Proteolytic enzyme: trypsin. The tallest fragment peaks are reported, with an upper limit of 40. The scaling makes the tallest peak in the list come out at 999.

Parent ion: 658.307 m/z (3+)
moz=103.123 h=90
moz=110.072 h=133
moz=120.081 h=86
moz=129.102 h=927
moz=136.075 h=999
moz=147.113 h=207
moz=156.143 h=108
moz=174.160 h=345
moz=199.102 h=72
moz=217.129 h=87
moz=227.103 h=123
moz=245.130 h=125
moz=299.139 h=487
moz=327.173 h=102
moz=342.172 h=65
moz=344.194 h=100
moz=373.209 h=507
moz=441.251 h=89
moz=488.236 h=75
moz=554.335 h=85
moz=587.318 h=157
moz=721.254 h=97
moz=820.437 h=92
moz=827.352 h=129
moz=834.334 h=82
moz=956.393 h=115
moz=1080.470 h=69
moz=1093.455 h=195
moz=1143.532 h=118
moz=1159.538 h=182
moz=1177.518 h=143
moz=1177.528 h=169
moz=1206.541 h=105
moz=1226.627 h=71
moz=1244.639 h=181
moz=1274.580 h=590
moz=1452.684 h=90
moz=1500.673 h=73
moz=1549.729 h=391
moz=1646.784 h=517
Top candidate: YYPPFVLHESHDDPEK
Assignment confidence: almost certain
Modified residues: none
Formula: C92H125N21O28
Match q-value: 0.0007
Order not shown by the fragments: F5-V6, S10-D12, P14-E15
Fragment matches: 147.11 y1, 373.21 y3, 488.24 y4, 827.35 y7, 956.39 y8, 1093.46 y9, 1206.54 y10, 1452.68 y12, 1549.73 y13, 1646.78 y14, 129.10 y1-H2O, 299.14 a2, 227.10 internal PE, 245.13 internal PF, 344.19 internal PFV, 441.25 internal PPFV, 554.34 internal PPFVL, 110.07 Imm-H, 120.08 Imm-F, 136.08 Imm-Y